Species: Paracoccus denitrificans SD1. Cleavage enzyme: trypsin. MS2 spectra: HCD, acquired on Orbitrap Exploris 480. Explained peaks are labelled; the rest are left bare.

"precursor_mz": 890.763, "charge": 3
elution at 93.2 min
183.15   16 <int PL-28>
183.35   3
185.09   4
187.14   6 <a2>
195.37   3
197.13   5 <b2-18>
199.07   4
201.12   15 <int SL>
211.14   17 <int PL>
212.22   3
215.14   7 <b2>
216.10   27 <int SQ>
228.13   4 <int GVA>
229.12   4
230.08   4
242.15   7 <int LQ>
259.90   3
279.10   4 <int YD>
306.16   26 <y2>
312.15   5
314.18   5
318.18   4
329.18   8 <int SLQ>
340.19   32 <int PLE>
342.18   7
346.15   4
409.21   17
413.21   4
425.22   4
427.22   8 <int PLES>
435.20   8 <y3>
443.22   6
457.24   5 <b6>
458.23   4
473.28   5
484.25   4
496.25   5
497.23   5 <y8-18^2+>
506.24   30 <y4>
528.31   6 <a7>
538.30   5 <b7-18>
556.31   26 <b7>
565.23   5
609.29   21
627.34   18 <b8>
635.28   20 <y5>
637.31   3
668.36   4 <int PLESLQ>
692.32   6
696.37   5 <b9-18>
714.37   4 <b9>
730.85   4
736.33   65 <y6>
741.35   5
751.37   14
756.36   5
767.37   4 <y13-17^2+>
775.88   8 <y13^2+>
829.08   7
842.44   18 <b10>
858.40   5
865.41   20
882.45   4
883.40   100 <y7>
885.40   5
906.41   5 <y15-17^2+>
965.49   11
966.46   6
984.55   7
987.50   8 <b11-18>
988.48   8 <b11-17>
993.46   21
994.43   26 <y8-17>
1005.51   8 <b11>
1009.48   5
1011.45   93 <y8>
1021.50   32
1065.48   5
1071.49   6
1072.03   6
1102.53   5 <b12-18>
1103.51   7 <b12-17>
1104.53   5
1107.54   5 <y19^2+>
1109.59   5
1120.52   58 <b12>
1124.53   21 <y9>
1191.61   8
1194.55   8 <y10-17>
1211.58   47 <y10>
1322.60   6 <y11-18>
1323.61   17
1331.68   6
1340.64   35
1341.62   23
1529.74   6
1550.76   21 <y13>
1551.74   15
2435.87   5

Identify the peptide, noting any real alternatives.
* ITAGGGVASQYDPLESLQFTEAEMR, 0.99